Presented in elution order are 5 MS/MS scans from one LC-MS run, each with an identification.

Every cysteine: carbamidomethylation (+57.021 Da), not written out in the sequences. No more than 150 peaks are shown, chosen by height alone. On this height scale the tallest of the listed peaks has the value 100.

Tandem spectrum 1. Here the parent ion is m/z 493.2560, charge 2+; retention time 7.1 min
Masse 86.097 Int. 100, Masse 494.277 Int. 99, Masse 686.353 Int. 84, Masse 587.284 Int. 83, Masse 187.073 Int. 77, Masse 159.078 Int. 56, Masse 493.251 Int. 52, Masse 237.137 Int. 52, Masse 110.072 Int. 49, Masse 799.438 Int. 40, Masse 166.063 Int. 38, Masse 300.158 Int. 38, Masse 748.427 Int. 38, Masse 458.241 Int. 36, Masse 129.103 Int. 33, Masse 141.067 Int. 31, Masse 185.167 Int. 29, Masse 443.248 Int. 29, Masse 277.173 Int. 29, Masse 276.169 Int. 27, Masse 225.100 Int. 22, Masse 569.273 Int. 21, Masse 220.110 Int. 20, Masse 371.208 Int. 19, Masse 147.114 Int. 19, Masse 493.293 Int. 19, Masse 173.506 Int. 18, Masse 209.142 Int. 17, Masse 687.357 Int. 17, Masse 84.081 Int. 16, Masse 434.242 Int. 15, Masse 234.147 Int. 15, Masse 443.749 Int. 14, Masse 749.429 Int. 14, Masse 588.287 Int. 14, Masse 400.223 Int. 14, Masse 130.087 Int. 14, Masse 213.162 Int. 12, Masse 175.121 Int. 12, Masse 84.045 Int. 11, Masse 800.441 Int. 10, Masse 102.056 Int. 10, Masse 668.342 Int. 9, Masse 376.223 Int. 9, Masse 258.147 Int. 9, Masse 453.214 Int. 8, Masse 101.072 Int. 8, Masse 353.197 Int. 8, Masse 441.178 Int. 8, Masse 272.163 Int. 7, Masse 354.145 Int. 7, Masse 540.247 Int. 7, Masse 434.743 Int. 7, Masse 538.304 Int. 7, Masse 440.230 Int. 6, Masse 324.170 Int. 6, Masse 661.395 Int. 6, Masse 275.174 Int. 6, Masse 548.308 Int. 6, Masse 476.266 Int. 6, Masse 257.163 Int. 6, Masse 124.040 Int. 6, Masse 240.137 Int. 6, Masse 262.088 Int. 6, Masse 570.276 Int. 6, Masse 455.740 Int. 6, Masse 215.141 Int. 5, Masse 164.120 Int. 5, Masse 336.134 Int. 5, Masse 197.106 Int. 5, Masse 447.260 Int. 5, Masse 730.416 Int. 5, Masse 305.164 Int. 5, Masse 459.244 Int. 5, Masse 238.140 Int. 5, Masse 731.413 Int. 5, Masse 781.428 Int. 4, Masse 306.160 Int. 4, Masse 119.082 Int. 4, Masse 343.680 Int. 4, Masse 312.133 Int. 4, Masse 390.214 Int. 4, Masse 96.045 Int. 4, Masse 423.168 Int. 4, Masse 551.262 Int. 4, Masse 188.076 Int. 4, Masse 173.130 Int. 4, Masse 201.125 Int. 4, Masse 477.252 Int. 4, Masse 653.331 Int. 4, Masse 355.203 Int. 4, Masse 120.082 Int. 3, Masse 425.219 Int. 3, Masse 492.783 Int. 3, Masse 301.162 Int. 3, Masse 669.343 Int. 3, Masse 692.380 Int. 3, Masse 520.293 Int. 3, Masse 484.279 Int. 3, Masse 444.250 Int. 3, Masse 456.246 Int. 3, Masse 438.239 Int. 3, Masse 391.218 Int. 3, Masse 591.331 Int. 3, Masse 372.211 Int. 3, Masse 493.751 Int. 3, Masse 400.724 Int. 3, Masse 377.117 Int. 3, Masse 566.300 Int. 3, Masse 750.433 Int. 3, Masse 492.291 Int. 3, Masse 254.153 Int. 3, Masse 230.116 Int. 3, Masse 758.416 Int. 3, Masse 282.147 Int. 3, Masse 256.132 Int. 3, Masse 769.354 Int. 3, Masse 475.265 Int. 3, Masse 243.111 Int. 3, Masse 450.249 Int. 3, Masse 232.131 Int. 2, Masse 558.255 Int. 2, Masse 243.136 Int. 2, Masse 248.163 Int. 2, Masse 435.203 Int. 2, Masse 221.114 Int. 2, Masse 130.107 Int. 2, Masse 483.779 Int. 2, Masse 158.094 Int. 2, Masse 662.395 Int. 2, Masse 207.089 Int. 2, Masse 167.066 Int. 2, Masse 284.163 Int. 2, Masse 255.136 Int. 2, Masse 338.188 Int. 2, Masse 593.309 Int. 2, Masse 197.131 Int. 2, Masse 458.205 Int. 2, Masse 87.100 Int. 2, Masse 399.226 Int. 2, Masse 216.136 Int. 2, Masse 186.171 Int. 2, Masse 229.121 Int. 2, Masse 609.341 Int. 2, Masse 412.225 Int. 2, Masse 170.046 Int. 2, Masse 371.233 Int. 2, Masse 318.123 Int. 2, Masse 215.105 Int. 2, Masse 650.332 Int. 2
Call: GELVESHSK (confident, 99%)
Source protein: Elongation factor 3A (YEF3, P16521)
Taxon: Saccharomyces cerevisiae
Neutral mass: 984.497 Da
Fragment annotation:
- y1+, 147.114
- y2+, 234.147
- y3+, 371.208
- y4+, 458.241
- y5+, 587.284
- y6+, 686.353
- y6++, 343.680
- y7+, 799.438
- y7++, 400.223
- b2+, 187.073
- b3+, 300.158
- b4+, 399.226
- y1-H2O+, 129.103
- y1-NH3+, 130.087
- y2-H2O+, 216.136
- y3-H2O+, 353.197
- y4-H2O+, 440.230
- y5-H2O+, 569.273
- y6-H2O+, 668.342
- y7-H2O+, 781.428
- y8-H2O++, 455.740
- b3-H2O+, 282.147
- a2+, 159.078
- a3+, 272.163
- a4+, 371.233
- int(LV-CO), 185.167
- int(SH-CO), 197.106
- int(VE-CO), 201.125
- int(SH-H2O), 207.089
- int(LV), 213.162
- int(EL-CO), 215.141
- int(SH), 225.100
- int(VE), 229.121
- int(EL), 243.136
- int(SHS), 312.133
- int(ESH-H2O), 336.134
- int(ESH), 354.145
- int(ESHS), 441.178
- int(VESH), 453.214
- immonium E-H2O, 84.045
- immonium K-NH3, 84.081
- immonium L/I, 86.097
- immonium E, 102.056
- immonium H, 110.072
- immonium L/I 13C, 87.100
- y1-H2O+ 13C, 130.107
- int(LV-CO) 13C, 186.171
- b2+ 13C, 188.076
- b3+ 13C, 301.162
- y3+ 13C, 372.211
- y7++ 13C, 400.724
- y8-H2O++ 13C, 456.246
- y4+ 13C, 459.244
- y5-H2O+ 13C, 570.276
- y5+ 13C, 588.287
- y6-H2O+ 13C, 669.343
- y6+ 13C, 687.357
- y7+ 13C, 800.441

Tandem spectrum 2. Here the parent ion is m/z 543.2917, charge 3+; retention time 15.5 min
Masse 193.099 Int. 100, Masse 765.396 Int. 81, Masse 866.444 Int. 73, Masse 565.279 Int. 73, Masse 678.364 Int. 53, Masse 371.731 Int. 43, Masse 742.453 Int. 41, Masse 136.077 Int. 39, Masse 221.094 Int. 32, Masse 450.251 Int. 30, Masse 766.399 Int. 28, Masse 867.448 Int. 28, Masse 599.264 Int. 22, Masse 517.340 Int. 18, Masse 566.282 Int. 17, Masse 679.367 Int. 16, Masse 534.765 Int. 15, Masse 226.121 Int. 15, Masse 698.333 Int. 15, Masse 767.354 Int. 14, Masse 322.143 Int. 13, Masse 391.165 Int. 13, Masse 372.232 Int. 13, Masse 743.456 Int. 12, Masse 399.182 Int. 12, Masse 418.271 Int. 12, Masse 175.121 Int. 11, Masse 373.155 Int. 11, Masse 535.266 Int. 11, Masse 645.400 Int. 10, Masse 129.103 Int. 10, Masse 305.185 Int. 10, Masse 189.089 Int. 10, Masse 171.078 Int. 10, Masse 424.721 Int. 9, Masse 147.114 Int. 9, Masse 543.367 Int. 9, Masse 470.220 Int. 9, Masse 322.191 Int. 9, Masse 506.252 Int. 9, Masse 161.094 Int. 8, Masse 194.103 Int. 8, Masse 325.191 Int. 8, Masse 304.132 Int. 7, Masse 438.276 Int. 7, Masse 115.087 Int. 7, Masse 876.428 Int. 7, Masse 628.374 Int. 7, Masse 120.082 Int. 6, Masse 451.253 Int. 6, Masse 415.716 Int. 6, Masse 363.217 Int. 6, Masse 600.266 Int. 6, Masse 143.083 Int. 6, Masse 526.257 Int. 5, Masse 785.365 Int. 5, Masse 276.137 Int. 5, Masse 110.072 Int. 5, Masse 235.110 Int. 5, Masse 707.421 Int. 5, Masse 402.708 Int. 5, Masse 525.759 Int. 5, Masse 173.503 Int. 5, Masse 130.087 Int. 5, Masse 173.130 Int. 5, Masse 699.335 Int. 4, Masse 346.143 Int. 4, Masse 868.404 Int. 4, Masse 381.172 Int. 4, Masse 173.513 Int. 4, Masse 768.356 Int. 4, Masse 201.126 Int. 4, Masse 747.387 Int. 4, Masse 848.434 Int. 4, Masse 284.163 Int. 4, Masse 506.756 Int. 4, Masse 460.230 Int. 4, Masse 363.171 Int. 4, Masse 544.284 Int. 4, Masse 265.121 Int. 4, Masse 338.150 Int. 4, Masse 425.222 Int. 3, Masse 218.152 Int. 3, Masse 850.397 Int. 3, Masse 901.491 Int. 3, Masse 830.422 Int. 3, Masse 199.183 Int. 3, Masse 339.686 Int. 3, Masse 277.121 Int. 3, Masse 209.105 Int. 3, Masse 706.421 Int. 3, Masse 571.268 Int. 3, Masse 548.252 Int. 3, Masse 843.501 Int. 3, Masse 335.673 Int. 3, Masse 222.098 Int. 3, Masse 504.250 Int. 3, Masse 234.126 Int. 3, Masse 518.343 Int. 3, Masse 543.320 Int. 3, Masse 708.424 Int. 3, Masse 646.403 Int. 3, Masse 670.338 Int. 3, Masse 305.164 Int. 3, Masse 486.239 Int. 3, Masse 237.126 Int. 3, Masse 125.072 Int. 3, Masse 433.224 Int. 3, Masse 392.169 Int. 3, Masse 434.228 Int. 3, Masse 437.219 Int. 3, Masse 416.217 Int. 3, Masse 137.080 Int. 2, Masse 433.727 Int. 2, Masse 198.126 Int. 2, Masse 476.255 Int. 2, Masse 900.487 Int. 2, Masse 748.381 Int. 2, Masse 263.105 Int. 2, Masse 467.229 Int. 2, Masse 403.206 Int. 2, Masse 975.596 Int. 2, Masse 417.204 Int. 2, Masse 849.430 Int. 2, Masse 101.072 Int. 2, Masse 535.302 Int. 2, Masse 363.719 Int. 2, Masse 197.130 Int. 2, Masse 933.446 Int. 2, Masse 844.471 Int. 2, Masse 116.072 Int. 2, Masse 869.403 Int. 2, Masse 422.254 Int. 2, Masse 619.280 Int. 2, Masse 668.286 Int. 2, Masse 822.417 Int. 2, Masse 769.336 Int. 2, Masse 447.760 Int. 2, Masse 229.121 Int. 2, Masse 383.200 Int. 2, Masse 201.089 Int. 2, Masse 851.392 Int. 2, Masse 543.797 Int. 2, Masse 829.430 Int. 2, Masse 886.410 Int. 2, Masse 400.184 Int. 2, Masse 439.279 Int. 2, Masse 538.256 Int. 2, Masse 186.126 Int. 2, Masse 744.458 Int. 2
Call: NFHAEVSTPQVLSAK (confident, 99%)
Source protein: Homocitrate synthase, cytosolic isozyme (LYS20, P48570)
Taxon: Saccharomyces cerevisiae
Neutral mass: 1626.853 Da
Fragment annotation:
- y1+, 147.114
- y2+, 218.152
- y3+, 305.185
- y4+, 418.271
- y5+, 517.340
- y6+, 645.400
- y7+, 742.453
- y7++, 371.731
- y8+, 843.501
- y8++, 422.254
- b3+, 399.182
- b4+, 470.220
- b5+, 599.264
- b6+, 698.333
- b7+, 785.365
- b8+, 886.410
- y1-H2O+, 129.103
- y1-NH3+, 130.087
- y2-NH3+, 201.126
- y6-NH3+, 628.374
- y7-NH3++, 363.217
- b3-H2O+, 381.172
- b7-H2O+, 767.354
- b8-H2O+, 868.404
- a2+, 234.126
- a5+, 571.268
- a6+, 670.338
- int(PQV), 325.191
- int(HAE), 338.150
- int(EVST), 417.204
- int(HAEV), 437.219
- int(PQVL), 438.276
- immonium Q, 101.072
- immonium H, 110.072
- immonium F, 120.082
- y7-NH3++ 13C, 363.719
- y7++ 13C, 372.232
- b3+ 13C, 400.184
- int(PQVL) 13C, 439.279
- y5+ 13C, 518.343
- b5+ 13C, 600.266
- y6+ 13C, 646.403
- b6+ 13C, 699.335
- y7+ 13C, 743.456
- y7+ 13C2, 744.458
- b7-H2O+ 13C, 768.356
- b8-H2O+ 13C, 869.403

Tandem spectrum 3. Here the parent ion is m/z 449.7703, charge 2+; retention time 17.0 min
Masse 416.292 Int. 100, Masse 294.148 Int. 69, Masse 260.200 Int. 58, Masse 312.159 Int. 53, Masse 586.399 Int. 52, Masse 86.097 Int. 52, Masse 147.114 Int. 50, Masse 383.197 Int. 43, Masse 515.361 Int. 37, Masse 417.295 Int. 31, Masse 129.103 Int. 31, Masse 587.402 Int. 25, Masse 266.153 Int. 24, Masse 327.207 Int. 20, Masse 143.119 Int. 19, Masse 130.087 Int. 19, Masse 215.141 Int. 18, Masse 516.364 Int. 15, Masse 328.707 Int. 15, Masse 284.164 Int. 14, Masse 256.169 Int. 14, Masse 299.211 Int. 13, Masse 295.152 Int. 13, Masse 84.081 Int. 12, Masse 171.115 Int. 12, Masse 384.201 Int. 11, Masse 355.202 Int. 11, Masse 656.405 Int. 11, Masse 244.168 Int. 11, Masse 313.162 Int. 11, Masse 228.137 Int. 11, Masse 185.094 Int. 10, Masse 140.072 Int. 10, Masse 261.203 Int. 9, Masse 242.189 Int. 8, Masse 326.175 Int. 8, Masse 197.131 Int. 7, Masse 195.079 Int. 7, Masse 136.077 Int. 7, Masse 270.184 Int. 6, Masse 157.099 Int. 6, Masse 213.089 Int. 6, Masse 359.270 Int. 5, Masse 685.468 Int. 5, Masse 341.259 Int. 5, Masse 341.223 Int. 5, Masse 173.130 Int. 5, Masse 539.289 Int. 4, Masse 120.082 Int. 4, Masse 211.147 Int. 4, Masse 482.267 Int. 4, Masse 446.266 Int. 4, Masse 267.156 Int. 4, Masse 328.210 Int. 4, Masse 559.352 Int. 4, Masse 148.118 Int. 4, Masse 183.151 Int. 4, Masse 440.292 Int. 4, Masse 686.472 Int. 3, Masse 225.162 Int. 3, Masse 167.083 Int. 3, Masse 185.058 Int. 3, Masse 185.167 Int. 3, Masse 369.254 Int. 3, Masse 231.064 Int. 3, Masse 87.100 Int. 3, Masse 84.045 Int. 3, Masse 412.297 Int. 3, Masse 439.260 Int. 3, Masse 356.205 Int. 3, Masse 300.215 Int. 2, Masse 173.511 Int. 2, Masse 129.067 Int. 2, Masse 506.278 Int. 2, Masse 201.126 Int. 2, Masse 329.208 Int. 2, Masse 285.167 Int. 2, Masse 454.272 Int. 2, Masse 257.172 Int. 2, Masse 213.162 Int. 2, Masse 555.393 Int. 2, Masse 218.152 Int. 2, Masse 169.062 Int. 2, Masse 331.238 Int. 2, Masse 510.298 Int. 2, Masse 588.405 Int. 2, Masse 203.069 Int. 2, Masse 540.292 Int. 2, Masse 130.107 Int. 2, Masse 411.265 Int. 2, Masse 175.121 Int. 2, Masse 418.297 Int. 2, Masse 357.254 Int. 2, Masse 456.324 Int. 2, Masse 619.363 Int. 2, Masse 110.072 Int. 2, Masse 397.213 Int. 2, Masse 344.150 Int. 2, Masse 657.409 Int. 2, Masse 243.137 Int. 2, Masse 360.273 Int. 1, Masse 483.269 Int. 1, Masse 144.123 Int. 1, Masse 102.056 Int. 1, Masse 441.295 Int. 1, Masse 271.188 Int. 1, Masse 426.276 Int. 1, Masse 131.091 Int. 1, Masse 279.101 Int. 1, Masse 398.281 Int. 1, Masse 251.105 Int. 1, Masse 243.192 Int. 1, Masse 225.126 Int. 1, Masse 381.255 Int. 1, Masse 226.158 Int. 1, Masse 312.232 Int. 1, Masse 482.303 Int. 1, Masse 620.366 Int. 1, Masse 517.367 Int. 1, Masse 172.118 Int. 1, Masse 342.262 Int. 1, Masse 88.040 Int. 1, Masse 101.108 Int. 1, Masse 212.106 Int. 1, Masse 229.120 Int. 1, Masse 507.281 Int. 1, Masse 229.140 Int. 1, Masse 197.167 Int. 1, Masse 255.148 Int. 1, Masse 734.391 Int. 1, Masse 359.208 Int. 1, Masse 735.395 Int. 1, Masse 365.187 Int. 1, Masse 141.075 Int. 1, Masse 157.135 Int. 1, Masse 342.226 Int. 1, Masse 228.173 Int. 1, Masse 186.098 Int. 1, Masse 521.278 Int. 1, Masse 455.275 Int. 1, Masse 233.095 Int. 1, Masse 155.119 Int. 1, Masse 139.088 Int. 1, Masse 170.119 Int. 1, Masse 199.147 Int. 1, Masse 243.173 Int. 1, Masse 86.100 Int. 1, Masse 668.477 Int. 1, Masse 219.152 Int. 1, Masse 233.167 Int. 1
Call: DDLVVLPK (probable, 85%); or something unlisted (unlikely, 15%)
Source protein: 60S ribosomal export protein NMD3 (NMD3, P38861)
Taxon: Saccharomyces cerevisiae
Neutral mass: 897.526 Da
Fragment annotation:
- y1+, 147.114
- y2+, 244.168
- y3+, 357.254
- y4+, 456.324
- y5+, 555.393
- y6+, 668.477
- b2+, 231.064
- b3+, 344.150
- y1-H2O+, 129.103
- y1-NH3+, 130.087
- y2-H2O+, 226.158
- a1+, 88.040
- a2+, 203.069
- immonium K-NH3, 84.081
- immonium L/I, 86.097
- immonium K, 101.108
- immonium L/I 13C, 87.100
- y1-H2O+ 13C, 130.107
- y1-NH3+ 13C, 131.091
- y1+ 13C, 148.118

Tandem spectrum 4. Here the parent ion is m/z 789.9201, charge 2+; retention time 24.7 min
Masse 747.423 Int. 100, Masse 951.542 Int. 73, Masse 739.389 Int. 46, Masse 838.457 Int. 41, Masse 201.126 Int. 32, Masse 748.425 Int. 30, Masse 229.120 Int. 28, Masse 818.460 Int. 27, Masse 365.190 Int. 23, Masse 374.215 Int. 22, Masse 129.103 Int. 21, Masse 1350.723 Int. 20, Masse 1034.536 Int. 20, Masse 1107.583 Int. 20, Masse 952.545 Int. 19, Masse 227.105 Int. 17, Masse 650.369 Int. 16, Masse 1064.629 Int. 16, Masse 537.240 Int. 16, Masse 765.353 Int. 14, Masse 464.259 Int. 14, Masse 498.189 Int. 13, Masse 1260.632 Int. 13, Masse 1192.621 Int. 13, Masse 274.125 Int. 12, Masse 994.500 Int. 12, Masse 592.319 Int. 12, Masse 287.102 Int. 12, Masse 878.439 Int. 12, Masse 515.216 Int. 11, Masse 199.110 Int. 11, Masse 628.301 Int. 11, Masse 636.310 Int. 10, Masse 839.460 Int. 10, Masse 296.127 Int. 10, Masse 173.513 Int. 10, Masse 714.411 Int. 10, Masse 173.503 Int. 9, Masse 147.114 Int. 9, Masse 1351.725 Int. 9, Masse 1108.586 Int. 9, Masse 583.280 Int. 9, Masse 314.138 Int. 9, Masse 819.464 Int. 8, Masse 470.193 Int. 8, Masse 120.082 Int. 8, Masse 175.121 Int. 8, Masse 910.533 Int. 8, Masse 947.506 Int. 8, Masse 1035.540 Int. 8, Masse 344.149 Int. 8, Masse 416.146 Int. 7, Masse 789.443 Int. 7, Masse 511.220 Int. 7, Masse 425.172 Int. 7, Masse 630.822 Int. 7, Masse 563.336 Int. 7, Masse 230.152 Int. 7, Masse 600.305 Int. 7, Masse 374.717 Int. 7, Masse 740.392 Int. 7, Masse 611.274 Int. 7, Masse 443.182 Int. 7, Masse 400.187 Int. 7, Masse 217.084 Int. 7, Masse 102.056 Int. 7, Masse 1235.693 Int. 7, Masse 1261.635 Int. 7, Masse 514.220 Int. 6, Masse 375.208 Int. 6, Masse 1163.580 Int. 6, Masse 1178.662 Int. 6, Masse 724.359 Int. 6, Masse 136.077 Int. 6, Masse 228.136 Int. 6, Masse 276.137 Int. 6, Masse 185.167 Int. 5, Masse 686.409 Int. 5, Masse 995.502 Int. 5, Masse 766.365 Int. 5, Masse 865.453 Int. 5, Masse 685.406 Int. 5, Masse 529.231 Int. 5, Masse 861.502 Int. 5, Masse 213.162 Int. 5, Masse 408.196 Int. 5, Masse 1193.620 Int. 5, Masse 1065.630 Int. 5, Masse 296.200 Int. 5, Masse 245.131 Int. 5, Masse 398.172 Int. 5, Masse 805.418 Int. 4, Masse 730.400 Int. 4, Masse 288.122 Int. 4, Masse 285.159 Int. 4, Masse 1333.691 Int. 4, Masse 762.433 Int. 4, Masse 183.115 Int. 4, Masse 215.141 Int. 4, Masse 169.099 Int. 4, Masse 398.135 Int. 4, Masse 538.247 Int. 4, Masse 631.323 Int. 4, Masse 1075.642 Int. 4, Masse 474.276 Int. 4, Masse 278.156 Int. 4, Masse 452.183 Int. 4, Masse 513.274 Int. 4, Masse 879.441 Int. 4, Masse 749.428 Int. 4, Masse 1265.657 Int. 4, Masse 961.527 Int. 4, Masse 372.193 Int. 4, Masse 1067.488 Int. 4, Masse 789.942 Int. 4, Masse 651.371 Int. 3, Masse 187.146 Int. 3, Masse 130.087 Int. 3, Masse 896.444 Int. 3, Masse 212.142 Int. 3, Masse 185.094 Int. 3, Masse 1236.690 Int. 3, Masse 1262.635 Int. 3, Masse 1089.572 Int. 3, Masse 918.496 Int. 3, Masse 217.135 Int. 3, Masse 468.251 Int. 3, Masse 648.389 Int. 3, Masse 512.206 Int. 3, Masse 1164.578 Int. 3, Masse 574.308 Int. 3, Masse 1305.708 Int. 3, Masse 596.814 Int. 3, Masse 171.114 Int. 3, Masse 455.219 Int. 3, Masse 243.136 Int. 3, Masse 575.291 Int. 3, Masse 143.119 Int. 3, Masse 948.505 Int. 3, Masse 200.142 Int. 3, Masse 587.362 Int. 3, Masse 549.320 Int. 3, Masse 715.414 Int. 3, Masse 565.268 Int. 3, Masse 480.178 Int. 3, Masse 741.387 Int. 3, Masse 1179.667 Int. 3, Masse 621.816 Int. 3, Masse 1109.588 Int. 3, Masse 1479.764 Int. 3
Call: VEDGNILVFQVSMK (confident, 99%)
Source protein: Large ribosomal subunit protein uL23 (RPL25, P04456)
Taxon: Saccharomyces cerevisiae
Neutral mass: 1577.826 Da
Fragment annotation:
- y1+, 147.114
- y2+, 278.156
- y3+, 365.190
- y4+, 464.259
- y5+, 592.319
- y6+, 739.389
- y7+, 838.457
- y8+, 951.542
- y9+, 1064.629
- y10+, 1178.662
- y11+, 1235.693
- y12+, 1350.723
- y13+, 1479.764
- b2+, 229.120
- b3+, 344.149
- b5+, 515.216
- b6+, 628.301
- y1-H2O+, 129.103
- y1-NH3+, 130.087
- y5-H2O+, 574.308
- y5-NH3+, 575.291
- y12-NH3+, 1333.691
- b5-NH3+, 498.189
- b6-NH3+, 611.274
- b7-NH3+, 724.359
- a2+, 201.126
- a6+, 600.305
- int(GNI), 285.159
- int(DGN), 287.102
- int(VFQ), 375.208
- int(DGNI), 400.187
- int(EDGN), 416.146
- int(VFQV), 474.276
- immonium E, 102.056
- immonium F, 120.082
- y6+ 13C, 740.392
- y7+ 13C, 839.460
- y8+ 13C, 952.545
- y9+ 13C, 1065.630
- y10+ 13C, 1179.667
- y11+ 13C, 1236.690
- y12+ 13C, 1351.725

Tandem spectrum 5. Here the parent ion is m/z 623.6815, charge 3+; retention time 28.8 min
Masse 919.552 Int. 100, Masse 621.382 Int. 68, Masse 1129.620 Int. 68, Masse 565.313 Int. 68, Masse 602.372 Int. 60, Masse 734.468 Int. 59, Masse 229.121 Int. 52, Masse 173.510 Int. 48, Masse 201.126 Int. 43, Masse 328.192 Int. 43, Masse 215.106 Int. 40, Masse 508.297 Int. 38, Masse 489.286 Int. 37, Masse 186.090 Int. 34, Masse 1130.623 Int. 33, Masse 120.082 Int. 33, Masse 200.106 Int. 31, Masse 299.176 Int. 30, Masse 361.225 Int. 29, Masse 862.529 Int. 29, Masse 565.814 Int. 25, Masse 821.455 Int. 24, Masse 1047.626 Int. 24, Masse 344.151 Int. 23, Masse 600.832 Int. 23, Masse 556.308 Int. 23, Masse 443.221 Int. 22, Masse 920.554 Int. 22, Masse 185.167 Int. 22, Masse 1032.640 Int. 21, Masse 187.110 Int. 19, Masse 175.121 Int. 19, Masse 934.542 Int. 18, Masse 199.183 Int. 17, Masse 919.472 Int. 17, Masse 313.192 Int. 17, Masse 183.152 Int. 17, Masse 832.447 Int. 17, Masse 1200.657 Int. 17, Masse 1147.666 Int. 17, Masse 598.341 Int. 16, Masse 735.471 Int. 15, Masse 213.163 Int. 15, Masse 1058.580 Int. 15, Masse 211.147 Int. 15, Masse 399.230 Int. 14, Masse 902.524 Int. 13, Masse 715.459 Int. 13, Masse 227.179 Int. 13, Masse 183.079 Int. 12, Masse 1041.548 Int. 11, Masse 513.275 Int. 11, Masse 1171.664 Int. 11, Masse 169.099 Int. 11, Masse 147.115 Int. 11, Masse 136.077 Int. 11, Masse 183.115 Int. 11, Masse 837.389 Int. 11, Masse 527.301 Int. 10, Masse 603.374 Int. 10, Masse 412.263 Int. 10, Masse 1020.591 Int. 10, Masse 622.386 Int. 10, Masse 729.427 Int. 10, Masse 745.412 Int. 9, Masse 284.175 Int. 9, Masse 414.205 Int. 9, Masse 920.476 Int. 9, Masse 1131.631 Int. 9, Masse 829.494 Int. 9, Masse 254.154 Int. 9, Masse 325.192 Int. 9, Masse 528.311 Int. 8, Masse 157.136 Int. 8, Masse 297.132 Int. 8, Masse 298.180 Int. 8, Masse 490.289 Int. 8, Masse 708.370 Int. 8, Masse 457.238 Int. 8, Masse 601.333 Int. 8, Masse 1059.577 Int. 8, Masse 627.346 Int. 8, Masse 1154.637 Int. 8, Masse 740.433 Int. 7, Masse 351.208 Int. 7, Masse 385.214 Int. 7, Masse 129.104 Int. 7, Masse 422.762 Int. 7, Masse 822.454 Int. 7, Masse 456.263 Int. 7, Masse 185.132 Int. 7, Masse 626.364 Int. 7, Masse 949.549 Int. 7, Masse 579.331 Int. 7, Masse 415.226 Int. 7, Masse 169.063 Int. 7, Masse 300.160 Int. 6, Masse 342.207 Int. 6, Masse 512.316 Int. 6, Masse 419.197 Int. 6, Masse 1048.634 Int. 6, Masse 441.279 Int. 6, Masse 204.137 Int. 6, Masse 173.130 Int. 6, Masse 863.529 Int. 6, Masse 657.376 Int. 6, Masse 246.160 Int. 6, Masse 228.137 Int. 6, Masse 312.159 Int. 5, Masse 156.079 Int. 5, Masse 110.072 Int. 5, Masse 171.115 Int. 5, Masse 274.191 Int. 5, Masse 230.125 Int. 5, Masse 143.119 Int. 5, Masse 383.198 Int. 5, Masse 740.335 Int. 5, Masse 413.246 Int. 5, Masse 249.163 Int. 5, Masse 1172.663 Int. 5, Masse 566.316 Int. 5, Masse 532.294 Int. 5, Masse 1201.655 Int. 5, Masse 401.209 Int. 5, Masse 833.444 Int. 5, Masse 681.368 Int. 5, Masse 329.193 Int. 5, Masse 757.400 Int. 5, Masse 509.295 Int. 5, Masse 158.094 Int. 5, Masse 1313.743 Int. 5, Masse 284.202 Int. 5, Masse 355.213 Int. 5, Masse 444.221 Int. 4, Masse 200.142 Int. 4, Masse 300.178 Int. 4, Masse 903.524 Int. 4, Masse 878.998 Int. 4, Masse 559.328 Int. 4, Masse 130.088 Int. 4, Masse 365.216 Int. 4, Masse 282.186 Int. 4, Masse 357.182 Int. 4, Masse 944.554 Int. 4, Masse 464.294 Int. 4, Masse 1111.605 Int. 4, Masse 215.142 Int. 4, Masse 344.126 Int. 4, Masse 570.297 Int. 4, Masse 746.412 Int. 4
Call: IDIDVLAPLSSFAATAHK (confident, 99%)
Source protein: Adenylosuccinate lyase (ADE13, Q05911)
Taxon: Saccharomyces cerevisiae
Neutral mass: 1868.023 Da
Fragment annotation:
- y1+, 147.115
- y2+, 284.175
- y3+, 355.213
- y4+, 456.263
- y5+, 527.301
- y6+, 598.341
- y7+, 745.412
- y8+, 832.447
- y9+, 919.472
- y11+, 1129.620
- y11++, 565.313
- y12+, 1200.657
- y12++, 600.832
- y13+, 1313.743
- y13++, 657.376
- b2+, 229.121
- b3+, 342.207
- b4+, 457.238
- b5+, 556.308
- b7+, 740.433
- y1-H2O+, 129.104
- y1-NH3+, 130.088
- y11-H2O+, 1111.605
- a2+, 201.126
- a5+, 528.311
- int(LAP), 282.186
- int(VLA), 284.202
- int(PLS), 298.180
- int(IDV), 328.192
- int(DID), 344.151
- int(PLSS), 385.214
- int(DVLA), 399.230
- int(IDVL), 441.279
- int(DIDV), 443.221
- immonium H, 110.072
- immonium F, 120.082
- b2+ 13C, 230.125
- int(IDV) 13C, 329.193
- int(DIDV) 13C, 444.221
- y11++ 13C, 565.814
- y11++ 13C2, 566.316
- y12++ 13C, 601.333
- y7+ 13C, 746.412
- y8+ 13C, 833.444
- y9+ 13C, 920.476
- y11+ 13C, 1130.623
- y11+ 13C2, 1131.631
- y12+ 13C, 1201.655

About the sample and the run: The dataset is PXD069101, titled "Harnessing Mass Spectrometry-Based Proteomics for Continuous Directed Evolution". Biological source: Saccharomyces cerevisiae. Yeast OrthoRep populations carrying the Arabidopsis methionine synthases AtMS1 or AtMS2 were continuously evolved under rising selenomethionine in methionine-free medium. Label-free untargeted proteomics compared evolved with unevolved (starter) populations of each enzyme to assess target enzyme abundance and host methionine metabolic adaptation. Sample details: method: nano C18 LC, Orbitrap Fusion DDA, label-free. Digested with trypsin. Peptides were fragmented with HCD.